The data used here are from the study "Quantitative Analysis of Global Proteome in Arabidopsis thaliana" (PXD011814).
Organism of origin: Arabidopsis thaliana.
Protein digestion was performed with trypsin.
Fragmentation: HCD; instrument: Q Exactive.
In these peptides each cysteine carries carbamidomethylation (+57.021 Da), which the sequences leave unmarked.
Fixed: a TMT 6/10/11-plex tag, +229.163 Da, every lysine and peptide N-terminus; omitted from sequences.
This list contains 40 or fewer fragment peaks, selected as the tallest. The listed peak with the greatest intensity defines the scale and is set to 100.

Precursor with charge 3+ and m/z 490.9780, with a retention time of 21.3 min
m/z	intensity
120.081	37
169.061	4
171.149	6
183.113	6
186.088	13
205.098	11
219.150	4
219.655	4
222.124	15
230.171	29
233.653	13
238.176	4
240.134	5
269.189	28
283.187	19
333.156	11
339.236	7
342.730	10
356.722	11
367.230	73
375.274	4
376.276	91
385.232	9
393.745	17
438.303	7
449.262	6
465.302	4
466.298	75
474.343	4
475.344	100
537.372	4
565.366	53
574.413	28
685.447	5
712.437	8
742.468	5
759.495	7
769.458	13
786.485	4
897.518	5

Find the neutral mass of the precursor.
Multiplying (m/z − 1.00728) by 3 gives a neutral mass of 1469.912 Da.

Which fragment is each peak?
{"y2": 475.344, "y1": 376.276, "b2": 466.298, "b1": 367.230, "b3": 565.366, "immonium F": 120.081, "intact tag": 230.171, "y3": 574.413, "b3 2+": 283.187, "int(GQ)": 186.088, "b2 2+": 233.653, "b5": 769.458, "int(FG)": 205.098, "b4 2+": 356.722, "int(FGQ)": 333.156, "b5 2+": 385.232, "b4": 712.437, "a2": 438.303, "a1": 339.236, "y5": 759.495, "b6 2+": 449.262, "y5-NH3": 742.468, "y4-NH3": 685.447, "b6": 897.518, "a3": 537.372, "y2 2+": 238.176}

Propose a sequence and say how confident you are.
HVVFGQVVK
P(correct): 99%